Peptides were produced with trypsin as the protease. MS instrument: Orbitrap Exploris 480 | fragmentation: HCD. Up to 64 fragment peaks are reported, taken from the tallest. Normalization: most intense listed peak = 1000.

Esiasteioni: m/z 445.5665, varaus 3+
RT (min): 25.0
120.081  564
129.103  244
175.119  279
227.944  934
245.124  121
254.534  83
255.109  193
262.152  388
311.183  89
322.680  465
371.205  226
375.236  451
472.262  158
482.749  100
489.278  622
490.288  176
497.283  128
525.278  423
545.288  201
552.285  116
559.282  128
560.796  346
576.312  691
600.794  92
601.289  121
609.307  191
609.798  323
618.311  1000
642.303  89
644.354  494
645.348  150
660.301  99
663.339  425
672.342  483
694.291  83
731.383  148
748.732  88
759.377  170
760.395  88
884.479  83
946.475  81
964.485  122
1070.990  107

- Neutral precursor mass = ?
  1333.678 Da, the result of (m/z minus 1.00728) times 3.

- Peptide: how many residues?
  Length: 12 residues.

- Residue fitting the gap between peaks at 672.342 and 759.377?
  The residue mass of serine (S) is 87.032, which matches the gap of 87.035.

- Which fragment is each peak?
  m/z 175.119: y1 +R
m/z 262.152: y2 +S
m/z 375.236: y3 +L
m/z 489.278: y4 +N
m/z 576.312: y5 +S
m/z 663.339: y6 +S
m/z 964.485: y9 +PGF
m/z 482.749: y9++
m/z 560.796: y10++ +R
m/z 618.311: y11++ +D
m/z 371.205: b3 +VDR
m/z 525.278: b5 +PG
m/z 672.342: b6 +F
m/z 759.377: b7 +S
m/z 245.124: y2-NH3
m/z 559.282: y5-NH3
m/z 946.475: y9-H2O
m/z 552.285: y10-NH3++
m/z 609.307: y11-H2O++
m/z 609.798: y11-NH3++
m/z 497.283: a5
m/z 644.354: a6
m/z 731.383: a7
m/z 311.183: internal RPG
m/z 120.081: immonium F

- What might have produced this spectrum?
  1) VDRPGFSSNLSR [0.99]

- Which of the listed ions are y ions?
  y1, y2, y3, y4, y5, y6, y9, y10 and y11.

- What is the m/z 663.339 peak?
  What appears at m/z 663.339 is y6, namely the last 6 residues (SSNLSR), charge 1+.

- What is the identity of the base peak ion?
  Ion y11++ is the peak at m/z 618.311: the last 11 residues (DRPGFSSNLSR), charge 2+.